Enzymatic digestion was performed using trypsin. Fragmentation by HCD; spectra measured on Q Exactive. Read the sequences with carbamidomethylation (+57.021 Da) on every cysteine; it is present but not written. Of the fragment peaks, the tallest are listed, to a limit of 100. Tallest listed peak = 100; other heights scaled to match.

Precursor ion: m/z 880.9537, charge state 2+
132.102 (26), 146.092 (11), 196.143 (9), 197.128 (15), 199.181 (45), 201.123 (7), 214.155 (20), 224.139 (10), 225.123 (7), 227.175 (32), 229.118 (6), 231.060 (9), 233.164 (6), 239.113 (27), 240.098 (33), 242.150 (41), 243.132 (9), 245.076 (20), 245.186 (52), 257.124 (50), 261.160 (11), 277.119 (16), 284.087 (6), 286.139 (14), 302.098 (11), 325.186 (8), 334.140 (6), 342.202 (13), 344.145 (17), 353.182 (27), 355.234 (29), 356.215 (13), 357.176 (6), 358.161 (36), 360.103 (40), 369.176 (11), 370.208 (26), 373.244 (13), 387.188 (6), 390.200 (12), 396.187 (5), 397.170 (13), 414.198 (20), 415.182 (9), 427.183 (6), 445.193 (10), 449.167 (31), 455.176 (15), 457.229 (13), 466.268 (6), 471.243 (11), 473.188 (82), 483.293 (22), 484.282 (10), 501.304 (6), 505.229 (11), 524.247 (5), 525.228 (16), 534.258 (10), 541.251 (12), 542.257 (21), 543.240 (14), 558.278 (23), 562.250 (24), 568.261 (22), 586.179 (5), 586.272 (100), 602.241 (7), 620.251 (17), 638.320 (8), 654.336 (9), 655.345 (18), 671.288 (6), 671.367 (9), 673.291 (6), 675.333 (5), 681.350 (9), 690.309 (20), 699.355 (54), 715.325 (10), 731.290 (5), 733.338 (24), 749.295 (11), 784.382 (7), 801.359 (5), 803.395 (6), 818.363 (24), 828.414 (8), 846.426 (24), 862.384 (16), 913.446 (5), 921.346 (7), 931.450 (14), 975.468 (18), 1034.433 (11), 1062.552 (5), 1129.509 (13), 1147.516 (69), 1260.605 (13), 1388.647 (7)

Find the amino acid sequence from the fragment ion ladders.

From precursor m/z 880.9537 and charge 2+, the neutral mass comes to 1759.893 Da.

y ions: C-terminus first, starting mass water plus a proton (19.018):
y1 132.102: +113.084 = L/I
y2 245.186: +113.084 = L/I
y3 373.244: +128.058 = Q
y4 501.304: +128.060 = Q
y? 1062.552: +561.248 = residues left unassigned
MH+ - last y ion: 698.35 = residues left unassigned

The b ladder begins at 1.007 (a proton) and is read from the N-terminus:
b2 227.175: +226.168 = perhaps L/I + L/I
b3 342.202: +115.027 = D
b4 457.229: +115.027 = D
b5 586.272: +129.043 = E
b6 699.355: +113.083 = L/I
b7 846.426: +147.071 = F
b8 975.468: +129.042 = E
b10 1147.516: +172.048 = a gap that fits D + G (order open)
b11 1260.605: +113.089 = L/I
b12 1388.647: +128.042 = Q
The last b ion falls 354.24 short of MH+ minus water, which corresponds to residues left unassigned

These steps get as far as <226.168>DDELFE<172.048>LQQLL, leaving the gaps open. Each L may be isoleucine.

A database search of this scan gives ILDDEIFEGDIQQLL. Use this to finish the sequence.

226.168: IL, 226.168 by calculation
172.048: GD, 172.048 by calculation
Peptide mass: 1759.888 Da (calculated).

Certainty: very strong
Explained peaks:
- 132.102: y1
- 199.181: a2
- 227.175: b2
- 245.186: y2
- 284.087: int(EGD-H2O)
- 286.139: int(GDI)
- 302.098: int(EGD)
- 334.140: int(FEG)
- 342.202: b3
- 344.145: int(LDD)
- 355.234: y3-H2O
- 356.215: y3-NH3
- 357.176: int(DIQ)
- 358.161: int(DEI)
- 360.103: int(DDE)
- 370.208: int(IQQ)
- 373.244: y3
- 390.200: int(EIF)
- 414.198: int(GDIQ)
- 415.182: int(EGDI)
- 449.167: int(FEGD)
- 457.229: b4
- 473.188: int(LDDE)
- 483.293: y4-H2O
- 484.282: y4-NH3
- 501.304: y4
- 505.229: int(DEIF)
- 558.278: a5
- 568.261: b5-H2O
- 586.272: b5
- 681.350: b6-H2O
- 699.355: b6
- 828.414: b7-H2O
- 846.426: b7
- 975.468: b8
- 1062.552: y9
- 1129.509: b10-H2O
- 1147.516: b10
- 1260.605: b11
- 1388.647: b12